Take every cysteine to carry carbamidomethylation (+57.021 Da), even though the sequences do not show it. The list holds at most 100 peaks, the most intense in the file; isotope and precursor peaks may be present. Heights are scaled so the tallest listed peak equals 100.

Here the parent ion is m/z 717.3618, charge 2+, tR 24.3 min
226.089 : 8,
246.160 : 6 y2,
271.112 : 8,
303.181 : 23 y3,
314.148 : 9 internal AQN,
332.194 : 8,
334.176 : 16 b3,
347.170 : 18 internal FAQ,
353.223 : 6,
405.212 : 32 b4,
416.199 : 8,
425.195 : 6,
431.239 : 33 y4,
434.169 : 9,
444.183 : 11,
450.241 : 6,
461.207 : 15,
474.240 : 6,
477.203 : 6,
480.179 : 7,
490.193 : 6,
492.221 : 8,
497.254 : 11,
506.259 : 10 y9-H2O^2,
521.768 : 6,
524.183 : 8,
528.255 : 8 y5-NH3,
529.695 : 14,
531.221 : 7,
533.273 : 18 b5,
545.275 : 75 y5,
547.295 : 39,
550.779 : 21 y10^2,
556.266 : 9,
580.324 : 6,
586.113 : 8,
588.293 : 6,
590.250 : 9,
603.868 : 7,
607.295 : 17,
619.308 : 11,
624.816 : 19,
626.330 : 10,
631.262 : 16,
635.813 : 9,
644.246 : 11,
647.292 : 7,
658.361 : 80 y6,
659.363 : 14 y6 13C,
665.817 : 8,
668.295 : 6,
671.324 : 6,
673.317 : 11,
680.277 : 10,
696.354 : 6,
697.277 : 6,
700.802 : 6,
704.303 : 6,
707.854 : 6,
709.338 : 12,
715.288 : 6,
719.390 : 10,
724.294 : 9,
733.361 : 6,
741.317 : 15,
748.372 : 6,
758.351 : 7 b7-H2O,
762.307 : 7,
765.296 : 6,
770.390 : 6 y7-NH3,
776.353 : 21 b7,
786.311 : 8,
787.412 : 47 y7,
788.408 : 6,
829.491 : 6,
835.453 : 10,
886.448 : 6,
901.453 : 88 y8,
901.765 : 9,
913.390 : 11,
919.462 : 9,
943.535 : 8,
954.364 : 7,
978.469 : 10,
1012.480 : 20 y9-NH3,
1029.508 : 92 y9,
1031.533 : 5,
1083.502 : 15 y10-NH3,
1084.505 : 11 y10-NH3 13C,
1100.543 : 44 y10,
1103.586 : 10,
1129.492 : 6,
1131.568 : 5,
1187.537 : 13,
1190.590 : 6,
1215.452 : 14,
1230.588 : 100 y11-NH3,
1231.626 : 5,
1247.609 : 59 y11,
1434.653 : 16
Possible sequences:
  SVFAQNEINQGAR (firm)
PTMs: none
Chemical formula: C60H96N20O21
Precursor mass error: +2.2 ppm
Matched intensity: 57%
Cleavages seen: 10 of 12
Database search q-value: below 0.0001
Neutral mass: 1432.709 Da
Order not fixed by the main ion series: S1-V2, A12-R13

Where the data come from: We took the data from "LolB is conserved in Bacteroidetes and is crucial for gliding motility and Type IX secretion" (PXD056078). The sample is from Flavobacterium johnsoniae. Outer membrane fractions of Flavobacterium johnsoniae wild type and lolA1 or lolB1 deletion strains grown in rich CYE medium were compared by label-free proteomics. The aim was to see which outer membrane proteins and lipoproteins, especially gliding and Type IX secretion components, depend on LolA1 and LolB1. The digesting enzyme was trypsin. Source instrument: timsTOF Pro.